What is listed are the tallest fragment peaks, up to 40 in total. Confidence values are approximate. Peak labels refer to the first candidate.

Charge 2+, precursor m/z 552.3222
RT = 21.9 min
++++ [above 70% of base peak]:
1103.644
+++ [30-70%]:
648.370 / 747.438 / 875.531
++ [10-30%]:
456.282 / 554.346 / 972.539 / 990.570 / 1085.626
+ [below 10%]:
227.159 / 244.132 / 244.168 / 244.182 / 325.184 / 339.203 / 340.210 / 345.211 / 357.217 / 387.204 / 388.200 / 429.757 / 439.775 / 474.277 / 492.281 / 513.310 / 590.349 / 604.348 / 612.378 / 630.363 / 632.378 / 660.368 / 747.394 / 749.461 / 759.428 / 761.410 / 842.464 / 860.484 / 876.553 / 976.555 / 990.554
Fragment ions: {"y2": 244.168, "y3": 345.211, "y4": 492.281, "y6": 648.370, "y7": 747.438, "y8": 875.531, "y9": 990.554, "b3": 357.217, "b4": 456.282, "b5": 513.310, "b6": 612.378, "b7": 759.428, "b8": 860.484, "y4-H2O": 474.277, "y6-H2O": 630.363, "y8-NH3²⁺": 429.757, "y9-H2O": 972.539, "b3-H2O": 339.203, "b8-H2O": 842.464, "precursor": 1103.644}
Proposed sequence: IDKVGVFTPK
Certainty: secure
Alternative assignments: none
Mods: none; Formula: C52H86N12O14; Precursor mass error: -8.0 ppm; Intensity explained: 73%; Cleavages seen: 8 of 9; Species: Caulobacter vibrioides; Order not fixed by the main ion series: P9-K10

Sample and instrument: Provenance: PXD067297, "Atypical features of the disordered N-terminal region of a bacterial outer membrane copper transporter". The sample was sourced from Caulobacter vibrioides NA1000. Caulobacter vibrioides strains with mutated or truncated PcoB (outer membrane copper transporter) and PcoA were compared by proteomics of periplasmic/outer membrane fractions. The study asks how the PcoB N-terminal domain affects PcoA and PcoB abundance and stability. Conditions of this sample: strain: NA1000; medium: PYE. The digestion used trypsin. MS used: timsTOF Pro.